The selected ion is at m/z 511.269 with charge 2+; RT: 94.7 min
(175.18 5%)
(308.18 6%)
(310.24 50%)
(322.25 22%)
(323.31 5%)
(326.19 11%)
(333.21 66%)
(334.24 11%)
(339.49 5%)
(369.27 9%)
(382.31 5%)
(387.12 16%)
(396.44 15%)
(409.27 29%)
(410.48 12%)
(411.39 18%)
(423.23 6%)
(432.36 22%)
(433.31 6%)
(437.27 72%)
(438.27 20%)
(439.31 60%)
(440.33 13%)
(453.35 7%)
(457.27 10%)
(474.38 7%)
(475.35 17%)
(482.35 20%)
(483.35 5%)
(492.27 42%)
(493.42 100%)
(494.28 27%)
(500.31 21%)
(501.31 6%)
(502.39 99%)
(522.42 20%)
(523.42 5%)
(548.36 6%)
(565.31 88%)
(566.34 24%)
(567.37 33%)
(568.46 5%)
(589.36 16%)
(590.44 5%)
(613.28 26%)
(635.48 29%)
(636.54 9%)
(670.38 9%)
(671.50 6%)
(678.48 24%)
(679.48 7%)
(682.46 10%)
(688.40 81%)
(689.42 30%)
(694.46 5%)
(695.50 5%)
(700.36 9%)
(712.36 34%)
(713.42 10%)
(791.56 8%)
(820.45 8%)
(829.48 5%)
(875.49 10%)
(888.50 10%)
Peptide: LSGELISM(ox)R (highly likely, 90%) or ETLLQDFR (less likely, 5%)
More than one sequence is compatible with the scan.
Formula: C42H76N12O15S | Monoisotopic mass: 1020.5274 Da | Protein: Potassium channel subfamily K member 12 (KCNK12, Q9HB15) | Residues: 364-372 | Taxon: Homo sapiens | Order not fixed by the main ion series: L1-S2, G3-E4
Fragment annotation for the leading candidate: y1 (175.18), y2 (322.25), b4-H2O (369.27), b4 (387.12), y3 (409.27), y7++ (411.39), b5-H2O (482.35), b5 (500.31), b5 13C (501.31), parent-H2O++ (502.39), y4 (522.42), y4 13C (523.42), y5 (635.48), y5 13C (636.54), b7-H2O (682.46), b7 (700.36), b8-H2O (829.48)

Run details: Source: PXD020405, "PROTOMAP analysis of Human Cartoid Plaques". The biological source of the sample is Homo sapiens. Experimental condition: material: carotid atherosclerotic plaque tissue; clinical group: carotid atherosclerosis; method: SDS-PAGE in-gel tryptic digest, label-free LC-MS/MS; fraction: gel band 18. The protease used was trypsin. The fragmentation method was CID. Fragment masses are of low resolution, good to about 0.5 m/z.